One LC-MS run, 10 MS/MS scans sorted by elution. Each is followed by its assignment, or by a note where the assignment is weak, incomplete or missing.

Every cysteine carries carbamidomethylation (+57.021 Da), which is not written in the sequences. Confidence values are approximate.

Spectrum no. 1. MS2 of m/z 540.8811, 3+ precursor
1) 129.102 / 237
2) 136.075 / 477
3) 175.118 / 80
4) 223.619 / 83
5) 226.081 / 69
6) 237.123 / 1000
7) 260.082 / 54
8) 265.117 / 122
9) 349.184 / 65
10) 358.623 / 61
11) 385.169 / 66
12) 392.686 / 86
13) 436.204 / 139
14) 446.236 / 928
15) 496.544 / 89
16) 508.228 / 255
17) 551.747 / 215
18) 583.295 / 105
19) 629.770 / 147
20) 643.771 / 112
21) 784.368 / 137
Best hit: TYS(ph)SSGSSGGSHPSSR
Certainty: uncertain, 60%
Runners-up: TYSS(ph)SGSSGGSHPSSR [outside chance, 35%]
The site of the modification is ambiguous.
Precursor neutral mass: 1619.621 Da
Assignments (first sequence):
* 136.075 = immonium Y
* 175.118 = y1
* 223.619 = y4++
* 237.123 = a2
* 265.117 = b2
* 349.184 = y3
* 392.686 = y8++
* 436.204 = y9++
* 446.236 = y4
* 508.228 = y11++
* 551.747 = y12++
* 583.295 = y5
* 629.770 = y14-H3PO4++
* 784.368 = y8

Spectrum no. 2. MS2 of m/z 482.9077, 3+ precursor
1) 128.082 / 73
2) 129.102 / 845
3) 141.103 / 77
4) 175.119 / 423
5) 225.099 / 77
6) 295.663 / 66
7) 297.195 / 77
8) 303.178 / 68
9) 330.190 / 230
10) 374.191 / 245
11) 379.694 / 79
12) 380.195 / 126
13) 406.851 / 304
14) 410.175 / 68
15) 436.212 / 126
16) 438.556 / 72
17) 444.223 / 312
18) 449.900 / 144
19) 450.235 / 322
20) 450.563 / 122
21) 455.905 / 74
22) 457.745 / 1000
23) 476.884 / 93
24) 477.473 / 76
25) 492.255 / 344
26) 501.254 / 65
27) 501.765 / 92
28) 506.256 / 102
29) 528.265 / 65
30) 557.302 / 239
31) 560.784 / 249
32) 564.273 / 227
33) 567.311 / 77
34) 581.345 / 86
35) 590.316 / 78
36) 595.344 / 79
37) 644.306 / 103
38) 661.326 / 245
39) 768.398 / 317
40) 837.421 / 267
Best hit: KSPAKS(ph)PNPSTPR
Certainty: probable, 85%
Calculated mass: 1445.7028 Da; Precursor error: -1.1 ppm; Share of listed intensity explained: 18%; Cleavages seen: 3 of 12; Precursor neutral mass: 1445.701 Da
Assignments:
* 175.119 = y1
* 557.302 = y5
* 567.311 = y11-H3PO4++
* 581.345 = b6-H3PO4
* 768.398 = y7
* 837.421 = y8-H3PO4

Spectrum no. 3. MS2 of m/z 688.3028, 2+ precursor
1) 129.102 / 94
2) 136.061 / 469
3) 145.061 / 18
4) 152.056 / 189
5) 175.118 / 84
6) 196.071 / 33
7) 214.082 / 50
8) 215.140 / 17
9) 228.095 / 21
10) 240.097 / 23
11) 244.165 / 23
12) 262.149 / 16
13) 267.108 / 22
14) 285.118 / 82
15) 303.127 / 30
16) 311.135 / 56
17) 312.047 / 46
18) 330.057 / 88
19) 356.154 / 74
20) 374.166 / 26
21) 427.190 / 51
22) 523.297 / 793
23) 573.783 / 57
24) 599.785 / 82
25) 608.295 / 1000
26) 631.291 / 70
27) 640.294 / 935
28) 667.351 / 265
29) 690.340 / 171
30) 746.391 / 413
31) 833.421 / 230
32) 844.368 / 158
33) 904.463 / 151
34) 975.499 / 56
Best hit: GSSAAASPGS(ph)PPPGR
Certainty: probable, 95%
Calculated mass: 1374.5929 Da; Precursor error: -1.4 ppm; Share of listed intensity explained: 38%; Cleavages seen: 6 of 14; Precursor neutral mass: 1374.591 Da
Assignments:
* 145.061 = b2
* 175.118 = y1
* 214.082 = b3-H2O
* 285.118 = b4-H2O
* 303.127 = b4
* 356.154 = b5-H2O
* 374.166 = b5
* 427.190 = b6-H2O
* 523.297 = y5
* 746.391 = y8-H3PO4
* 833.421 = y9-H3PO4
* 844.368 = y8
* 904.463 = y10-H3PO4
* 975.499 = y11-H3PO4

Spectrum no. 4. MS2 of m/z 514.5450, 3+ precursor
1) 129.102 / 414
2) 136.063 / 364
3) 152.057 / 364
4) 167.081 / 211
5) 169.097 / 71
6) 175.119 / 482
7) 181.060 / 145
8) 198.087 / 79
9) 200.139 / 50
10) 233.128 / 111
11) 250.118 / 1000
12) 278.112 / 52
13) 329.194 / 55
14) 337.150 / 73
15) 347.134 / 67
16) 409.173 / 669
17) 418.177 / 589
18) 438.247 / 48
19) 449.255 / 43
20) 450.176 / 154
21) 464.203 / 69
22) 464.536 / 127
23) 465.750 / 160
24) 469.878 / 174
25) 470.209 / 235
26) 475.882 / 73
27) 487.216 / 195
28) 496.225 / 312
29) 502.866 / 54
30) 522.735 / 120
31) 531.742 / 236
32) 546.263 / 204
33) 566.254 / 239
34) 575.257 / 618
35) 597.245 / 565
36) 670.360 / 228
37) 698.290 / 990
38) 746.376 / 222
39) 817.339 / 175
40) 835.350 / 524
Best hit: QS(ph)PSAGVHTFCDR
Certainty: probable, 85%
Runners-up: QSPS(ph)AGVHTFCDR [outside chance, 10%]
The site of the modification is ambiguous.
Calculated mass: 1540.6130 Da; Precursor error: +0.1 ppm; Share of listed intensity explained: 56%; Cleavages seen: 8 of 12; Precursor neutral mass: 1540.613 Da
Assignments (first sequence):
* 175.119 = y1
* 198.087 = b2-H3PO4
* 409.173 = y6-H2O++
* 418.177 = y6++
* 450.176 = y3
* 487.216 = y8-H2O++
* 496.225 = y8++
* 522.735 = y9-H2O++
* 531.742 = y9++
* 566.254 = y10-H2O++
* 575.257 = y10++
* 597.245 = y4
* 698.290 = y5
* 817.339 = y6-H2O
* 835.350 = y6

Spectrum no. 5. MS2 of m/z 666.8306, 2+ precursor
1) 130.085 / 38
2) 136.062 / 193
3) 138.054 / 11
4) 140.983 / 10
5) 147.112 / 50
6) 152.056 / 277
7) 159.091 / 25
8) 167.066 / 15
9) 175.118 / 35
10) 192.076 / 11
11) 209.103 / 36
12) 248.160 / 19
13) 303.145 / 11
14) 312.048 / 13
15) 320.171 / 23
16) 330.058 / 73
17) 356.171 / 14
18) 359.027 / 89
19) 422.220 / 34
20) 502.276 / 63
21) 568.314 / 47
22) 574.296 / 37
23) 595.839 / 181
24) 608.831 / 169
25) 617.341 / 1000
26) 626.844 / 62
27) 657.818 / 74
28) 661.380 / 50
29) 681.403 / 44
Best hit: YRLS(ph)PTLSSTK
Certainty: probable, 85%
Calculated mass: 1331.6486 Da; Precursor error: -1.5 ppm; Share of listed intensity explained: 12%; Cleavages seen: 4 of 10; Precursor neutral mass: 1331.647 Da
Assignments:
* 130.085 = y1-NH3
* 147.112 = y1
* 248.160 = y2
* 303.145 = b2-NH3
* 320.171 = b2
* 422.220 = y4
* 502.276 = b4-H3PO4
* 657.818 = p-H2O++

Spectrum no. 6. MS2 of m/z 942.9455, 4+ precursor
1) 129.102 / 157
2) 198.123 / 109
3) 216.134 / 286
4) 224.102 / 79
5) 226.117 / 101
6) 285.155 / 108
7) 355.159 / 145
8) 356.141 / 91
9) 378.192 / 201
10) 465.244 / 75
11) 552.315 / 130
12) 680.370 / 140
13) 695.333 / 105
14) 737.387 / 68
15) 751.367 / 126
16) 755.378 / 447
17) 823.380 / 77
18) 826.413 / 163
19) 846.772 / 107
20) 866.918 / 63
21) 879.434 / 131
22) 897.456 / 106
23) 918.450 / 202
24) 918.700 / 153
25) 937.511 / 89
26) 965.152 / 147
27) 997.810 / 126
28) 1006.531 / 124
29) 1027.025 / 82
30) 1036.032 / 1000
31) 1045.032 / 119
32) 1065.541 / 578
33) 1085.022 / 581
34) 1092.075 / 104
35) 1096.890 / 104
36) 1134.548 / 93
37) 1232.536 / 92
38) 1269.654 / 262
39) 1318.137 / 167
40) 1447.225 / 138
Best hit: SKS(ph)PGLGAPEEPQEIPLKTERPDS(ph)PAAAPGSGGAPGR
Certainty: favoured, 80%
Runners-up: S(ph)KSPGLGAPEEPQEIPLKTERPDS(ph)PAAAPGSGGAPGR [outside chance, 5%]
The site of the modification is ambiguous.
Precursor neutral mass: 3767.753 Da
Assignments (first sequence):
* 198.123 = b2-H2O
* 216.134 = b2
* 226.117 = int. PQ
* 285.155 = b3-H3PO4
* 355.159 = int. EPQ
* 378.192 = y9++
* 465.244 = int. PAAAPG
* 552.315 = b6-H3PO4
* 680.370 = b8-H3PO4
* 695.333 = b14-H3PO4++
* 755.378 = y9
* 826.413 = y10
* 866.918 = y19-H3PO4++
* 879.434 = y26+++
* 897.456 = y11
* 918.450 = p-H3PO4++++
* 918.700 = p-H3PO4++++ iso1
* 997.810 = y29+++
* 1036.032 = b20-H3PO4++
* 1065.541 = y13
* 1085.022 = b20++
* 1232.536 = y14
* 1269.654 = y26-H3PO4++
* 1447.225 = y29-H3PO4++

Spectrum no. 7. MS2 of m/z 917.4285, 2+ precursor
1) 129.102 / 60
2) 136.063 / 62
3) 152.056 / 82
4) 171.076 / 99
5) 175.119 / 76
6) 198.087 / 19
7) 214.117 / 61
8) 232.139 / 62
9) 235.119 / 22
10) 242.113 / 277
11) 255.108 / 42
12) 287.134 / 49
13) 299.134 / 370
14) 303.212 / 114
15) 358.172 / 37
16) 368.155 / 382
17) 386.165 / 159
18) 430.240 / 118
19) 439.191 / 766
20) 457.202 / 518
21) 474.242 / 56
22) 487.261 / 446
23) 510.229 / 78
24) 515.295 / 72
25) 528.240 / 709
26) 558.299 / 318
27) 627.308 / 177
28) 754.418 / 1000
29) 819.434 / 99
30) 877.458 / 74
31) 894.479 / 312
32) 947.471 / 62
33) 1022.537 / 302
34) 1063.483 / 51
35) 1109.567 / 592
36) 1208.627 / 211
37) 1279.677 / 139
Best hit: (ac)-AGAGSAAVSGAGT(ph)PVAGPTGR
Certainty: secure, 99%
Calculated mass: 1832.8418 Da; Precursor error: +0.3 ppm; Share of listed intensity explained: 91%; Cleavages seen: 14 of 20; Precursor neutral mass: 1832.842 Da
Assignments:
* 171.076 = b2
* 175.119 = y1
* 214.117 = a3
* 232.139 = y2
* 242.113 = b3
* 287.134 = int. AGSA
* 299.134 = b4
* 358.172 = a5
* 368.155 = b5-H2O
* 386.165 = b5
* 430.240 = y4
* 439.191 = b6-H2O
* 457.202 = b6
* 487.261 = y5
* 510.229 = b7-H2O
* 528.240 = b7
* 558.299 = y6
* 627.308 = b8
* 754.418 = y8
* 894.479 = y10-H3PO4
* 1022.537 = y12-H3PO4
* 1063.483 = y11
* 1109.567 = y13-H3PO4
* 1208.627 = y14-H3PO4
* 1279.677 = y15-H3PO4

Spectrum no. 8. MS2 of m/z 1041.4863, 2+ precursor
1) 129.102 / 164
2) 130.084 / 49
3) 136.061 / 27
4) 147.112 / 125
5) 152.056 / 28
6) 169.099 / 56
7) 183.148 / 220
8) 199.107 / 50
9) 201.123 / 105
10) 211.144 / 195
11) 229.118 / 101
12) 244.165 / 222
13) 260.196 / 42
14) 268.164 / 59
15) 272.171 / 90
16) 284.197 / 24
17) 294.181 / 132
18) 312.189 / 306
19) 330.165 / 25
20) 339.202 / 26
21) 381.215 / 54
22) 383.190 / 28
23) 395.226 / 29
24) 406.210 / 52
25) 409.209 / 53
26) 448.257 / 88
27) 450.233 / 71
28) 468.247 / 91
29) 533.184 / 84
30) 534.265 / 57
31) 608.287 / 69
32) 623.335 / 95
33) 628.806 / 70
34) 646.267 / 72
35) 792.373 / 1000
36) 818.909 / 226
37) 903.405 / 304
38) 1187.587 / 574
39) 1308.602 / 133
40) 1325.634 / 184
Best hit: EVTPLTSS(ph)PGIQPSCGMIK
Certainty: probable, 90%
Runners-up: EVTPLT(ph)SSPGIQPSCGMIK [outside chance, 5%]
The site of the modification is ambiguous.
Calculated mass: 2080.9574 Da; Precursor error: +0.3 ppm; Share of listed intensity explained: 74%; Cleavages seen: 8 of 18; Precursor neutral mass: 2080.958 Da
Assignments (first sequence):
* 129.102 = y1-H2O
* 130.084 = y1-NH3
* 147.112 = y1
* 183.148 = int. PL-CO
* 199.107 = int. TP
* 201.123 = a2
* 211.144 = int. PL
* 229.118 = b2
* 260.196 = y2
* 268.164 = int. PGI
* 294.181 = int. TPL-H2O
* 312.189 = int. TPL
* 330.165 = b3
* 339.202 = int. IQP
* 409.209 = b4-H2O
* 448.257 = y4
* 533.184 = int. PSCGM
* 608.287 = y5
* 623.335 = b6-H2O
* 628.806 = y12-H3PO4++
* 646.267 = int. PSCGMI
* 792.373 = y7
* 903.405 = y8-NH3
* 1187.587 = y11

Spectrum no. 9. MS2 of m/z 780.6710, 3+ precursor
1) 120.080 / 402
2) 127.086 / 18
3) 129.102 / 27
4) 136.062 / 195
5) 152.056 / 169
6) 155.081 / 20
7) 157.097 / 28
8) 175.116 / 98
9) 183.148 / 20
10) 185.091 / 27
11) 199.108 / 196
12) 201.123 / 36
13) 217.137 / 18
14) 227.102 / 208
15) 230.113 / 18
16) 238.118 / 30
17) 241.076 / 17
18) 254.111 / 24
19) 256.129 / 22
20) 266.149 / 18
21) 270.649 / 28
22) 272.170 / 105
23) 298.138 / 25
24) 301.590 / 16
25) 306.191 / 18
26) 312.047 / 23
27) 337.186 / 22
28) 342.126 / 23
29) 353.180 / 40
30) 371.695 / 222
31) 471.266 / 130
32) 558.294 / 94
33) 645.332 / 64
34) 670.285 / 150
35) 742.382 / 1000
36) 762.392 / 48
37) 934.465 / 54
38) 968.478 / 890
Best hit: SAMDS(ph)PVPASMFAPEPSSPGAAR
Certainty: favoured, 65%
Runners-up: S(ph)AMDSPVPASMFAPEPSSPGAAR [outside chance, 20%]; SAMDSPVPAS(ph)MFAPEPSSPGAAR [outside chance, 5%]
The site of the modification is ambiguous.
Precursor neutral mass: 2338.991 Da
Assignments (first sequence):
* 120.080 = immonium F
* 127.086 = int. PG-CO
* 155.081 = int. PG
* 157.097 = int. PS-CO
* 175.116 = y1
* 185.091 = int. PS
* 199.108 = int. PE-CO
* 227.102 = int. PE
* 238.118 = int. PAS-H2O
* 256.129 = int. PAS
* 270.649 = y6-H2O++
* 298.138 = int. APE
* 371.695 = y8++
* 471.266 = y5
* 558.294 = y6
* 645.332 = y7
* 670.285 = b7-H3PO4
* 742.382 = y8
* 968.478 = y10

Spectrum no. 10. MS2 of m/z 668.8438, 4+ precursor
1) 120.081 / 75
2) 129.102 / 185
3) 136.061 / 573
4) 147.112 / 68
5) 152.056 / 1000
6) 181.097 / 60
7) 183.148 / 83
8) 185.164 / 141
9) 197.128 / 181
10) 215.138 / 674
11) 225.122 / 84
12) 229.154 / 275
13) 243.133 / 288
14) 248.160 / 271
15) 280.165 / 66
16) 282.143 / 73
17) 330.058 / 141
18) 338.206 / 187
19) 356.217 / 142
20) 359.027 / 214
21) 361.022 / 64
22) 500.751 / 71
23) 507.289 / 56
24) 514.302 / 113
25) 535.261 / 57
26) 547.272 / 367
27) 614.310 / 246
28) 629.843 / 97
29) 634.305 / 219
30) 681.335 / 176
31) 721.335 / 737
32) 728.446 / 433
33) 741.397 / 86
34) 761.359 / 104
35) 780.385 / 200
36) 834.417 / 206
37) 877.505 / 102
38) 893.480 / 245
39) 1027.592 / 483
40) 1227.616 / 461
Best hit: ELLVSQHTVQLVGGLS(ph)PLSSPSDTK
Certainty: probable, 90%
Calculated mass: 2671.3470 Da; Precursor error: -0.3 ppm; Share of listed intensity explained: 45%; Cleavages seen: 8 of 24; Precursor neutral mass: 2671.346 Da
Assignments:
* 129.102 = y1-H2O
* 147.112 = y1
* 215.138 = a2
* 225.122 = b2-H2O
* 243.133 = b2
* 248.160 = y2
* 338.206 = b3-H2O
* 356.217 = b3
* 500.751 = y10-H3PO4++
* 547.272 = y5
* 614.310 = y13-H3PO4++
* 634.305 = y6
* 721.335 = y7
* 834.417 = y8
* 1227.616 = y13-H3PO4

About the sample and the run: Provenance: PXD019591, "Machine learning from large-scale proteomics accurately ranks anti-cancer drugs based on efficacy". Sample: Homo sapiens. Urea lysis, trypsin digestion, Oasis HLB desalting, TiO2 phosphopeptide enrichment; LC-MS/MS on Dionex UltiMate 3000 with Q Exactive Plus, 60 min gradient, data-dependent HCD acquisition. Recorded for this sample: material: cancer cell line. The digest was prepared with trypsin. Analysis was carried out on Q Exactive Plus.